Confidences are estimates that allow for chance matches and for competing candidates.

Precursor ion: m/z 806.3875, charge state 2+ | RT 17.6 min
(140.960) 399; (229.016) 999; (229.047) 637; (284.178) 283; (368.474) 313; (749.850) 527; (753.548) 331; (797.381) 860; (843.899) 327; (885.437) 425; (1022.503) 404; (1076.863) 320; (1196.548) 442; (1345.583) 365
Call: LGSASSSHGSIQESHK
P(correct): 90%
Chemical formula: C65H106N22O26
Calculated mass: 1610.7649 Da
Precursor error: -2.7 ppm
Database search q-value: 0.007
Protein's organism: Homo sapiens
Order not fixed by the main ion series: G2-S5, G9-K16
Peak labels:
ion	m/z
y8	885.437
y9	1022.503
y11	1196.548
y15 2+	749.850
precursor-H2O 2+	797.381

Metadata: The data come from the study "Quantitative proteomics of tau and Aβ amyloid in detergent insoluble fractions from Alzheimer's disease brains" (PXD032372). The sample derives from Homo sapiens. The sample: material: frontal cortex; clinical group: Alzheimer's disease. Proteins were subjected to digestion with trypsin. MS2 spectra: HCD, acquired on Orbitrap Eclipse.